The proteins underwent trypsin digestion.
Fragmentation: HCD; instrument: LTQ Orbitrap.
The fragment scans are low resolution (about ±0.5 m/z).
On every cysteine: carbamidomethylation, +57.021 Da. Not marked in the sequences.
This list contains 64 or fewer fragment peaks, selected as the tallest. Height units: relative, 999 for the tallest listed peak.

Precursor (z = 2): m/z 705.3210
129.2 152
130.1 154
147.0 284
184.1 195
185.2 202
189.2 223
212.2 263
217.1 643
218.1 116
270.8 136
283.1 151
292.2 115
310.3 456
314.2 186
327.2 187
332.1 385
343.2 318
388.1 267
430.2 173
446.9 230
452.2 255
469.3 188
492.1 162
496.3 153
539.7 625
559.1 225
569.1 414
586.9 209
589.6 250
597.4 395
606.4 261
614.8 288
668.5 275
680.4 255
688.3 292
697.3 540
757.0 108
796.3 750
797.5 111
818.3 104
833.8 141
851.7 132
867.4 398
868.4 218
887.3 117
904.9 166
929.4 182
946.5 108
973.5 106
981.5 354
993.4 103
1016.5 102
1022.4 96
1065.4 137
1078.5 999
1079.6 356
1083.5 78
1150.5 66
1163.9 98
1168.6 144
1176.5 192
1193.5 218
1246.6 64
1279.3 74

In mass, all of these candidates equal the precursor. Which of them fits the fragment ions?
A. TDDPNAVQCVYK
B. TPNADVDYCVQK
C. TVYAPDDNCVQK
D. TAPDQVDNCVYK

A fits best. How many b and y ions match? 13 for A, 3 for B, 1 for C and 3 for D.

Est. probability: 99%
Fragment matches: 129.2 -> y1-H2O | 130.1 -> y1-NH3 | 147.0 -> y1 | 189.2 -> a2 | 217.1 -> b2 | 292.2 -> y2-H2O | 310.3 -> y2 | 314.2 -> b3-H2O | 332.1 -> b3 | 539.7 -> y9^2 | 569.1 -> y4 | 597.4 -> y10^2 | 697.3 -> y5 | 796.3 -> y6 | 797.5 -> y6+i | 867.4 -> y7 | 868.4 -> y7+i | 981.5 -> y8 | 1078.5 -> y9 | 1079.6 -> y9+i | 1083.5 -> b10-NH3 | 1176.5 -> y10-NH3 | 1193.5 -> y10 | 1246.6 -> b11-NH3